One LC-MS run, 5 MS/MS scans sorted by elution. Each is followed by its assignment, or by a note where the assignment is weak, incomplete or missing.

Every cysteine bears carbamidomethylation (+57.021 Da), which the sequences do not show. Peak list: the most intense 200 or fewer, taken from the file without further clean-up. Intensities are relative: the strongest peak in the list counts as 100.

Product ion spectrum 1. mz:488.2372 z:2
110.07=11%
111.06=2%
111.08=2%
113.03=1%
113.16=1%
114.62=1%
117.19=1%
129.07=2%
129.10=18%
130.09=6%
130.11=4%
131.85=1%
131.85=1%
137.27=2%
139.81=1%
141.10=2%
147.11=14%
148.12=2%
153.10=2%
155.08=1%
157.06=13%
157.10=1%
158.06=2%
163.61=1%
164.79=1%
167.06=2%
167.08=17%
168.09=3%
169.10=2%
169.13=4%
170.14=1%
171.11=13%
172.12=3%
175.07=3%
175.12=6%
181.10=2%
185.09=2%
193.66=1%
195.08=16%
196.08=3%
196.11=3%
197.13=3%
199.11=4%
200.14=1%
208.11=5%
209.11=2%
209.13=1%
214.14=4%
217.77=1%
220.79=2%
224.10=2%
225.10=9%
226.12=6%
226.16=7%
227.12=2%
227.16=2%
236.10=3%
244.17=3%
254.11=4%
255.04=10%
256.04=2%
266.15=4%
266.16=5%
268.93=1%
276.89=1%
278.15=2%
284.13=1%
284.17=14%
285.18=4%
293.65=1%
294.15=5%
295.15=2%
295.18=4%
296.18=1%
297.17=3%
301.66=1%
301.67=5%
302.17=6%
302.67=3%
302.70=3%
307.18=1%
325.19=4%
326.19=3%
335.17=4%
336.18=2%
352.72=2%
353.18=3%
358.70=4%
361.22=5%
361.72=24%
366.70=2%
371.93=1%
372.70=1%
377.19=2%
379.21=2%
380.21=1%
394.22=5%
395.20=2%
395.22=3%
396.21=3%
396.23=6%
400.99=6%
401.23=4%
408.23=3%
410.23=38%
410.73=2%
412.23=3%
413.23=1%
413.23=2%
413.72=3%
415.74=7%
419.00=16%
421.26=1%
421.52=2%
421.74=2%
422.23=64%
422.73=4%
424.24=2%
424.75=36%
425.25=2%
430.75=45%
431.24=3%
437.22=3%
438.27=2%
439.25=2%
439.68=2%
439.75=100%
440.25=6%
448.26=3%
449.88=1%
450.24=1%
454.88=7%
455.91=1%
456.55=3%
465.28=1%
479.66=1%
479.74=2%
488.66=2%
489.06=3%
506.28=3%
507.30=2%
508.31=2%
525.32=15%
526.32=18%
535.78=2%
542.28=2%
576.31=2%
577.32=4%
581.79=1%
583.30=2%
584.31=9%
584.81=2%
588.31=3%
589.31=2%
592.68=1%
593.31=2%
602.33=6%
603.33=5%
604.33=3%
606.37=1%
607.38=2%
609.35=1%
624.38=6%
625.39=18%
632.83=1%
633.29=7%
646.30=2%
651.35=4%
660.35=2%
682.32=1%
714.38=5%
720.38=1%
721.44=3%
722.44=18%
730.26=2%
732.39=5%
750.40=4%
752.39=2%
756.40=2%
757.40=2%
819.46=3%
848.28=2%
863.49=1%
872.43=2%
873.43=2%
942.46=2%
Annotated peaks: 147.11 (y1 +K); 284.17 (y2 +H); 412.23 (y3 +Q); 525.32 (y4 +L); 624.38 (y5 +V); 721.44 (y6 +P); 361.22 (y6^2+); 255.04 (b2 +SS(ph)); 129.10 (y1-H2O); 130.09 (y1-NH3); 266.16 (y2-H2O); 394.22 (y3-H2O); 395.20 (y3-NH3); 507.30 (y4-H2O); 157.06 (b2-H3PO4); 254.11 (b3-H3PO4); 353.18 (b4-H3PO4); 439.25 (p-H3PO4^2+); 110.07 (immonium H); 111.08 (immonium H isotope); 130.11 (y1-H2O isotope); 148.12 (y1 isotope); 158.06 (b2-H3PO4 isotope); 256.04 (b2 isotope); 285.18 (y2 isotope); 395.22 (y3-H2O isotope); 413.23 (y3 isotope)
Possible identities:
1. SS(ph)PVLQHK [medium]
2. S(ph)SPVLQHK [very low]

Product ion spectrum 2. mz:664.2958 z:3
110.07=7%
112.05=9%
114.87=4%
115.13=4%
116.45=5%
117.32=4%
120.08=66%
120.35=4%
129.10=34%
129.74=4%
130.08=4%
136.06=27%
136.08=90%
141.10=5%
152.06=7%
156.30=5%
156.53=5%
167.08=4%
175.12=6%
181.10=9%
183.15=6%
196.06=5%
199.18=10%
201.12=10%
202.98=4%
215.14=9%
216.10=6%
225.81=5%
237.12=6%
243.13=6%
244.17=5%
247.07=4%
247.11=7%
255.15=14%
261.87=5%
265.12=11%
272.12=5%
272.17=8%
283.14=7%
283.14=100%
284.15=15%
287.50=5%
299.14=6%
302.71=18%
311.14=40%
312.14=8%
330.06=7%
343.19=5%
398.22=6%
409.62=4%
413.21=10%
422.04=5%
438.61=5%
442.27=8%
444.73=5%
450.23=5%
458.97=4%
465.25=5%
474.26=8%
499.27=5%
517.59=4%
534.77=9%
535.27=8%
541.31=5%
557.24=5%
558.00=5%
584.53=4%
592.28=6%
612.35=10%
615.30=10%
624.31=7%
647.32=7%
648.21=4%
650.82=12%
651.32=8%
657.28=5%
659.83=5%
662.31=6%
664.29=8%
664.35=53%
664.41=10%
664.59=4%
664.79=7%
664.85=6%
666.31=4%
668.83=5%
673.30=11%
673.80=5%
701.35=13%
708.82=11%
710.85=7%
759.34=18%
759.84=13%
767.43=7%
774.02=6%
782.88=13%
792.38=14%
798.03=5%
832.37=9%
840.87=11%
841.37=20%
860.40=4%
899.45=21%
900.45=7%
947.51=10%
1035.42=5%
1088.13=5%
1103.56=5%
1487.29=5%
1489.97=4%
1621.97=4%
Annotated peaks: 255.15 (y2 +HV); 413.21 (y4 +SA); 541.31 (y5 +K); 612.35 (y6 +A); 947.51 (y9 +PTH); 474.26 (y9^2+); 673.30 (y13^2+); 708.82 (y14^2+ +A); 759.34 (y15^2+ +T); 840.87 (y16^2+ +Y); 311.14 (b2 +FY); 465.25 (y9-H2O^2+); 1103.56 (y11-H3PO4); 624.31 (y13-H3PO4^2+); 659.83 (y14-H3PO4^2+); 832.37 (y16-NH3^2+); 557.24 (b4-H2O); 283.14 (a2); 216.10 (AGS internal); 237.12 (YT-CO internal); 247.11 (YT-H2O internal); 265.12 (YT internal); 110.07 (immonium H); 120.08 (immonium F); 136.08 (immonium Y); 284.15 (a2 isotope); 312.14 (b2 isotope); 673.80 (y13^2+ isotope); 759.84 (y15^2+ isotope); 841.37 (y16^2+ isotope)
Possible identities:
1. FYYTAGSSS(ph)PTHAKSAHV [medium]
2. FYYTAGSS(ph)SPTHAKSAHV [very low]
3. FYYTAGS(ph)SSPTHAKSAHV [very low]

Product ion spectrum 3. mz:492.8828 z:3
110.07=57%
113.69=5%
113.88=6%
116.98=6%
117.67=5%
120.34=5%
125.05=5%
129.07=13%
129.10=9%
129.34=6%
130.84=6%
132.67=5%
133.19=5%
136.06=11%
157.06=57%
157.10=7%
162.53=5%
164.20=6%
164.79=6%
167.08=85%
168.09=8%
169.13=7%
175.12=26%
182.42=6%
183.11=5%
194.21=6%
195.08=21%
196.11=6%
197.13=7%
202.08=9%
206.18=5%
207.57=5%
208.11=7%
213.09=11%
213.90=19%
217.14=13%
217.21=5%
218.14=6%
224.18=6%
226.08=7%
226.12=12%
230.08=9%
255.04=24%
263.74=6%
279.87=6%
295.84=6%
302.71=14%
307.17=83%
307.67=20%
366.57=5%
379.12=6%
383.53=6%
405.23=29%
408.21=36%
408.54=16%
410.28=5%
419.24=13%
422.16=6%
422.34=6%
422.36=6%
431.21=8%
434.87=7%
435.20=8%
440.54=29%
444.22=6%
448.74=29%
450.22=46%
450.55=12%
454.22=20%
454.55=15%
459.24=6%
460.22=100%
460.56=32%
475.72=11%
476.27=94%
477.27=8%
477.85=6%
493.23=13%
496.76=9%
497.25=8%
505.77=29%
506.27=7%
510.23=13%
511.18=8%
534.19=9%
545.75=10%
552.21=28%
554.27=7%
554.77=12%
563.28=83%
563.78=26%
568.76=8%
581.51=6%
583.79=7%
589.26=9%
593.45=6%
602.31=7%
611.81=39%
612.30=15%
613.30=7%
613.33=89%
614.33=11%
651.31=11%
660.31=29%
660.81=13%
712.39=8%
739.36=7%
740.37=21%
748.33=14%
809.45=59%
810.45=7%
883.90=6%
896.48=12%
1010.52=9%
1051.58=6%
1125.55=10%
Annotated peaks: 175.12 (y1 +R); 419.24 (y3 +ML); 476.27 (y4 +G); 613.33 (y5 +H); 307.17 (y5^2+); 712.39 (y6 +V); 809.45 (y7 +P); 405.23 (y7^2+); 896.48 (y8 +S); 448.74 (y8^2+); 1010.52 (y9 +N); 505.77 (y9^2+); 1125.55 (y10 +D); 563.28 (y10^2+); 611.81 (y11^2+ +P); 408.21 (y11^3+); 255.04 (b2 +SS(ph)); 459.24 (y4-NH3); 496.76 (y9-H2O^2+); 497.25 (y9-NH3^2+); 554.27 (y10-H2O^2+); 554.77 (y10-NH3^2+); 157.06 (b2-H3PO4); 460.22 (p-H3PO4^3+); 169.13 (PV-CO internal); 197.13 (PV internal); 202.08 (NS internal); 213.09 (PD internal); 230.08 (DN internal); 110.07 (immonium H); 307.67 (y5^2+ isotope); 408.54 (y11^3+ isotope); 460.56 (p-H3PO4^3+ isotope); 477.27 (y4 isotope); 506.27 (y9^2+ isotope); 563.78 (y10^2+ isotope); 612.30 (y11^2+ isotope); 614.33 (y5 isotope); 810.45 (y7 isotope)
Possible identities:
1. SS(ph)PDNSPVHGMLR [low]
2. S(ph)SPDNSPVHGMLR [low]

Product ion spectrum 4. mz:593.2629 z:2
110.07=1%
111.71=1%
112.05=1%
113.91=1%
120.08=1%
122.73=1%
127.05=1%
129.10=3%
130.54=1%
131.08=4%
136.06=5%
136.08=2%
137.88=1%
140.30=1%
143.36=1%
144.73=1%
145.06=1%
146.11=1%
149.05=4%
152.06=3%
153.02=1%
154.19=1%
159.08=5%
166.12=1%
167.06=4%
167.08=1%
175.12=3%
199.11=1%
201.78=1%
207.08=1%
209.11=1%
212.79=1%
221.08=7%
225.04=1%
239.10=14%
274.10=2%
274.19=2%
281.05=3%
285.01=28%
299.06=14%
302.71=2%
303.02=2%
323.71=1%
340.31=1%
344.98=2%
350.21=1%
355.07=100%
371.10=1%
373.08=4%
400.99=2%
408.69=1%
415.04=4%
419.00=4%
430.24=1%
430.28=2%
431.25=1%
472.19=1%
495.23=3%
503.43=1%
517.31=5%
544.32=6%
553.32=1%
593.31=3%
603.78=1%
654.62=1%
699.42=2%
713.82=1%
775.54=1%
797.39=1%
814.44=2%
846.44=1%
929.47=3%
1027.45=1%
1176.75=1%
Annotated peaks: 175.12 (y1 +R); 274.19 (y2 +V); 430.28 (y4 +GV); 517.31 (y5 +S); 797.39 (y7 +S(ph)L); 1027.45 (y9 +DD); 159.08 (b2 +SA); 274.10 (b3 +D); 699.42 (y7-H3PO4); 350.21 (y7-H3PO4^2+); 814.44 (y8-H3PO4); 929.47 (y9-H3PO4); 131.08 (a2)
Possible identities:
1. SADDS(ph)LSGVVR [fairly high]
Molecular formula: C44H77N14O22P | Theoretical neutral mass: 1184.5074 Da | Mass error: +3.2 ppm | Backbone bonds with an ion: 7 of 10 | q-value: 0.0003

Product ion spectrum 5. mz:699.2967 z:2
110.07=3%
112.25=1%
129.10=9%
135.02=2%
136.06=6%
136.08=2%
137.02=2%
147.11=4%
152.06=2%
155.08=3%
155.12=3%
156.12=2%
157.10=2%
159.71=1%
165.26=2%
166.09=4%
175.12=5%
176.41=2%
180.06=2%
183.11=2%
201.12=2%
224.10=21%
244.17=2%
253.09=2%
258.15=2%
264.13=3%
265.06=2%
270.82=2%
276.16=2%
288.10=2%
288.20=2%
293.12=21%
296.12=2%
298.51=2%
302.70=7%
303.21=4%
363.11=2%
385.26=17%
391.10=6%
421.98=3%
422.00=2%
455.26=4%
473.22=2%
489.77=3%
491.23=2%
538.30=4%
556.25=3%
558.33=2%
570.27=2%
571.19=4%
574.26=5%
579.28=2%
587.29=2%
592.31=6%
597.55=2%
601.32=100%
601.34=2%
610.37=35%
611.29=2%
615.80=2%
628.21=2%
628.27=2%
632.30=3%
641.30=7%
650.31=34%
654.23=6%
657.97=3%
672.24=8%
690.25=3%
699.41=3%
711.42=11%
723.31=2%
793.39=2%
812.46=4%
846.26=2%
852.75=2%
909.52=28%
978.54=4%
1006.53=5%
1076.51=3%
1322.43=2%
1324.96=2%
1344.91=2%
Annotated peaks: 175.12 (y1 +R); 288.20 (y2 +L); 385.26 (y3 +P); 610.37 (y5 +PQ); 711.42 (y6 +T); 812.46 (y7 +T); 909.52 (y8 +P); 455.26 (y8^2+); 1076.51 (y9 +S(ph)); 587.29 (y10^2+ +P); 615.80 (y11^2+ +G); 978.54 (y9-H3PO4); 489.77 (y9-H3PO4^2+); 538.30 (y10-H3PO4^2+); 224.10 (b3-H3PO4); 391.10 (b4-H3PO4); 690.25 (b7-H3PO4); 650.31 (p-H3PO4^2+)
Possible identities:
1. S(ph)GPS(ph)PTTPQPLR [high]
Molecular formula: C53H90N16O24P2 | Theoretical neutral mass: 1396.5789 Da | Mass error: -0.0 ppm | Backbone bonds with an ion: 10 of 11 | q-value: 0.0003

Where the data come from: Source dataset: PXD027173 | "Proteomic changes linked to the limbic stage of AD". Sample species: Homo sapiens. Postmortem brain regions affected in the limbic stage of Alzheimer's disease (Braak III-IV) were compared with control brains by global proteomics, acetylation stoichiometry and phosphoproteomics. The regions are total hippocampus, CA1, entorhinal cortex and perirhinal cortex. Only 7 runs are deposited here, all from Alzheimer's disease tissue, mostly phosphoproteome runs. Experimental condition: material: brain tissue, hippocampal formation; clinical group: Alzheimer's disease (Braak stage III-IV); extract: Fe(III)-IMAC phosphopeptide enrichment. Peptides were produced with trypsin as the protease. Setup: Q Exactive HF, HCD.